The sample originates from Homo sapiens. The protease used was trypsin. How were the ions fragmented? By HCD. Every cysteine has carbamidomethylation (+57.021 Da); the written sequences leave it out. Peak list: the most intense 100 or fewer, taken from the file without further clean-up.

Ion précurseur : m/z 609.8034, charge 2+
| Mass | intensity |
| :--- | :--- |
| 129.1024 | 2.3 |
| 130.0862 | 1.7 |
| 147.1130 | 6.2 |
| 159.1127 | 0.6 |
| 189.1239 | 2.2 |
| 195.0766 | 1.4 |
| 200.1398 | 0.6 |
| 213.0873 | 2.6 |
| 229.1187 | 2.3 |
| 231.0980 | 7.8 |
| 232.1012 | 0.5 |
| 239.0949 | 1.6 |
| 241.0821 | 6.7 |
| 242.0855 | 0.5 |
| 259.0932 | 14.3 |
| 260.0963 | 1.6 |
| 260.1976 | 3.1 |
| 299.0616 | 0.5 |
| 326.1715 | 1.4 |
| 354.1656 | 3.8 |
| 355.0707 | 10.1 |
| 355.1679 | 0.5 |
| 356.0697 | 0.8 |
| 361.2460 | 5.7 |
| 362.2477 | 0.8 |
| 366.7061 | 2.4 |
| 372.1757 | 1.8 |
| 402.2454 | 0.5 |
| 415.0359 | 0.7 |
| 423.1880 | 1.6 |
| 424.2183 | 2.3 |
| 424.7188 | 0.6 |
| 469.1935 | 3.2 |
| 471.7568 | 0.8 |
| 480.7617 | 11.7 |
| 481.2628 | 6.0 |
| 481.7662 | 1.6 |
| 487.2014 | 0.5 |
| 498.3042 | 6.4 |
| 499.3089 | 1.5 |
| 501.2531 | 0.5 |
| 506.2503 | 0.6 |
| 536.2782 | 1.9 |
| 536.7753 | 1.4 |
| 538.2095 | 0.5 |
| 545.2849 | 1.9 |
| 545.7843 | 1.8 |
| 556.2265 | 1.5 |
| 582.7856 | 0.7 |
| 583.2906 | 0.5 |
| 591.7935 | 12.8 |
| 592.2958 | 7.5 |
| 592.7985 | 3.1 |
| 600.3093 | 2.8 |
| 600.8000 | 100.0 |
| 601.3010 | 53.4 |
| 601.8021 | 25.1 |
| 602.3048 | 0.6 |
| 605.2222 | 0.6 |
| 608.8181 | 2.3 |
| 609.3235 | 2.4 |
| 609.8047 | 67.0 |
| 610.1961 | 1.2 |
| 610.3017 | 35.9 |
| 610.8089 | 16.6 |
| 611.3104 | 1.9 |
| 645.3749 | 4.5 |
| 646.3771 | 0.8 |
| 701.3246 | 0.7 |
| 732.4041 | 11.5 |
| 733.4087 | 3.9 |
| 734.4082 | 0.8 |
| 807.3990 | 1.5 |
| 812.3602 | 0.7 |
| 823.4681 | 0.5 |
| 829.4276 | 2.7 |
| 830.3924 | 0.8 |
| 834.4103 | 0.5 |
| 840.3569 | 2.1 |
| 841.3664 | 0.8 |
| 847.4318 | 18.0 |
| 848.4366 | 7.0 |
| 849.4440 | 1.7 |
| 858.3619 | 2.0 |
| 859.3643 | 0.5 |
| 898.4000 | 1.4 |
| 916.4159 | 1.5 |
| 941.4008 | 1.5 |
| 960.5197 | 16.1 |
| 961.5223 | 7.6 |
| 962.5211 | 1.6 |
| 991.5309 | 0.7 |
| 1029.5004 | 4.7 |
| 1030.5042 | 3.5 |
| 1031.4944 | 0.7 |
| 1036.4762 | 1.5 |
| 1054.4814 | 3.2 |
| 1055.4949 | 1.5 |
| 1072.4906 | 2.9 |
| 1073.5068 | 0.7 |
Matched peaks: y1-H2O 129.1024; y1-NH3 130.0862; y1 147.1130; LD internal 229.1187; a2 231.0980; a2 M+1 232.1012; b2-H2O 241.0821; b2-H2O M+1 242.0855; b2 259.0932; b2 M+1 260.0963; y2 260.1976; b3-H2O 354.1656; b3-H2O M+1 355.1679; y3 361.2460; y3 M+1 362.2477; y6++ 366.7061; b3 372.1757; y7++ 424.2183; y7++ M+1 424.7188; b4-H2O 469.1935; y8-H2O++ 471.7568; y8++ 480.7617; y8++ M+1 481.2628; y8++ M+2 481.7662; b4 487.2014; y4 498.3042; y4 M+1 499.3089; y9-H2O++ 536.2782; y9-H2O++ M+1 536.7753; y9++ 545.2849; y9++ M+1 545.7843; b5-H2O 556.2265; precursor-H2O++ 600.8000; precursor-H2O++ M+1 601.3010; precursor-H2O++ M+2 601.8021; precursor-H2O++ M+3 602.3048; precursor++ 609.8047; precursor++ M+1 610.3017; precursor++ M+2 610.8089; precursor++ M+3 611.3104; y5 645.3749; y5 M+1 646.3771; y6 732.4041; y6 M+1 733.4087; y6 M+2 734.4082; y7-H2O 829.4276; b7-H2O 840.3569; b7-H2O M+1 841.3664; y7 847.4318; y7 M+1 848.4366; y7 M+2 849.4440; b7 858.3619; b7 M+1 859.3643; b8-H2O 941.4008; y8 960.5197; y8 M+1 961.5223; y8 M+2 962.5211; b9-H2O 1054.4814; b9 1072.4906
Peptide: EQ(deam)LDSFHTLK 0.99
Theoretical neutral mass: 1217.5928 Da; Mass error: -0.5 ppm; Share of listed intensity explained: 86%; Source protein: Toll-like receptor 2 (TLR2, O60603); Location: 517-526; Order not shown by the fragments: none